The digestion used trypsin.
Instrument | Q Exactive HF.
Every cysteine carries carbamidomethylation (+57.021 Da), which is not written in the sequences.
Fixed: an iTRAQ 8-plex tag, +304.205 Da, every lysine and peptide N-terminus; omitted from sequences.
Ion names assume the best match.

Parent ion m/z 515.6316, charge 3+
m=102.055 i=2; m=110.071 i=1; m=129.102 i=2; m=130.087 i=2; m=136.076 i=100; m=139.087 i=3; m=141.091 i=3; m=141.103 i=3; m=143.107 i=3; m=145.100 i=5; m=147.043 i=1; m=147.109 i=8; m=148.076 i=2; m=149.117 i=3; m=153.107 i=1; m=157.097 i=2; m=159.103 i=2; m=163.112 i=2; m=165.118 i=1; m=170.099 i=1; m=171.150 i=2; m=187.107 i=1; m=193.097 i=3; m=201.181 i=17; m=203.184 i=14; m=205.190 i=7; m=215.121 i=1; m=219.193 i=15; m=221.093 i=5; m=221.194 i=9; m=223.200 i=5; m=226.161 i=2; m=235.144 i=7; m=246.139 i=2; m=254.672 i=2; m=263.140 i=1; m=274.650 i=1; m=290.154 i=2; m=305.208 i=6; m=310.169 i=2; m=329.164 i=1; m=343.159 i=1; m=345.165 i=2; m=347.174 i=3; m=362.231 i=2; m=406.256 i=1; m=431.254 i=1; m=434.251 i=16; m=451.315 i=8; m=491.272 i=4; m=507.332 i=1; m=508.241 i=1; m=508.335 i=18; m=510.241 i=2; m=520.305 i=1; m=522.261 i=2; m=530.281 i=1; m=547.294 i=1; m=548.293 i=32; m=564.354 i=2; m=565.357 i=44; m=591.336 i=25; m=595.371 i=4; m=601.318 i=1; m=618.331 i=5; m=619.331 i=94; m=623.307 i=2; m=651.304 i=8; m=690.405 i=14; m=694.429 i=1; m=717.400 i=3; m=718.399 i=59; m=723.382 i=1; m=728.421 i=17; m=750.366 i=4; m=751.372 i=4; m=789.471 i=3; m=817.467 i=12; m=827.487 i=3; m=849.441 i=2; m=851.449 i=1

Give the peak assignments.
451.315 y1 +K, 226.161 y1++, 508.335 y2 +G, 254.672 y2++, 565.357 y3 +G, 728.421 y4 +Y, 827.487 y5 +V, 434.251 b1 +E, 491.272 b2 +G, 548.293 b3 +G, 619.331 b4 +A, 718.399 b5 +V, 817.467 b6 +V, 530.281 b3-H2O, 601.318 b4-H2O, 406.256 a1, 520.305 a3, 591.336 a4, 690.405 a5, 789.471 a6, 193.097 int(YG-CO), 221.093 int(YG), 102.055 imm E, 136.076 imm Y, 305.208 intact tag

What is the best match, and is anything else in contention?
EGGAVVYGGK (secure)

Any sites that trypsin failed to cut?
No.